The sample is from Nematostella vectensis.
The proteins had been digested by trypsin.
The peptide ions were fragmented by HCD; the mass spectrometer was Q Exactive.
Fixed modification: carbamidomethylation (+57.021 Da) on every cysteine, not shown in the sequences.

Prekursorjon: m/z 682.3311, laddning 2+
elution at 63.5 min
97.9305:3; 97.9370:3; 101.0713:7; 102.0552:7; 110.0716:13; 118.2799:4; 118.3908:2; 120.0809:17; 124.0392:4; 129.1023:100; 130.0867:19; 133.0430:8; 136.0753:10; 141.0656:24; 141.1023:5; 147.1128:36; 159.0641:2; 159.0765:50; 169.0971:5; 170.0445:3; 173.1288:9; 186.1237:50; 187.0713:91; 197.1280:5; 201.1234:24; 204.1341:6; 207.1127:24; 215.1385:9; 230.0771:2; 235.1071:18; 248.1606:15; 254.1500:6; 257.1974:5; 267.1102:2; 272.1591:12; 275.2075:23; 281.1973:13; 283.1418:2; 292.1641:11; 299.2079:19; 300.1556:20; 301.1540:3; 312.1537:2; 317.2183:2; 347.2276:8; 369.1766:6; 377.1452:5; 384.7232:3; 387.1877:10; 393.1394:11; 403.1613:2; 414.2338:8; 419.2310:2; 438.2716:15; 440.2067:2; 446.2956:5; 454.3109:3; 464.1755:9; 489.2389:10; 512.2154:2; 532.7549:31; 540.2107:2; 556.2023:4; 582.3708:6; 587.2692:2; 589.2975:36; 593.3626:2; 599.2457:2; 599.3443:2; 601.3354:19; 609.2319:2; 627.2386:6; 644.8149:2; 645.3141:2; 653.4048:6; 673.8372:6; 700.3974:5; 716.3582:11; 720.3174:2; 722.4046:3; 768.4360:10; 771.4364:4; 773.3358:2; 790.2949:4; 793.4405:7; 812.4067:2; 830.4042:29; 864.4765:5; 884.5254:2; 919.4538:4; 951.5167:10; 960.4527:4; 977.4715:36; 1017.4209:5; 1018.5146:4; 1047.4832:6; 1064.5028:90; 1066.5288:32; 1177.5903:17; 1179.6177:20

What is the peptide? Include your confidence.
1. GEISFNDYYKK 99%

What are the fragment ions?
y1-H2O 129.1023; b2 187.0713; y8 1064.5028; a2 159.0765; y7 977.4715; y9++ 589.2975; y1 147.1128; y8++ 532.7549; y6 830.4042; internal SF-CO 207.1127; internal IS 201.1234; y2 275.2075; b3 300.1556; y4 601.3354; y1-NH3 130.0867; internal SF 235.1071; imm. F 120.0809; y9 1177.5903; y3 438.2716; a3 272.1591; y5 716.3582; internal YK 292.1641; internal NDY 393.1394; b4 387.1877; y7++ 489.2389; imm. Y 136.0753; internal SFND 464.1755; internal IS-CO 173.1288; imm. E 102.0552; y8-NH3 1047.4832; b4-H2O 369.1766; internal FND 377.1452; y2-H2O 257.1974; internal NDYY 556.2023; y7-NH3 960.4527; internal ND 230.0771; y10-H2O++ M+1 645.3141; internal FNDY 540.2107; y10-H2O++ 644.8149

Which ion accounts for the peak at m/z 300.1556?
At m/z 300.1556: b3, corresponding to the first 3 residues (GEI), charge 1+.

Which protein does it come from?
Piwi1 (A0A286RTH9), residues 342 to 352 (other genes whose proteins hold it: 1).

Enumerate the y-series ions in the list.
y1, y2, y3, y4, y5, y6, y7, y8 and y9.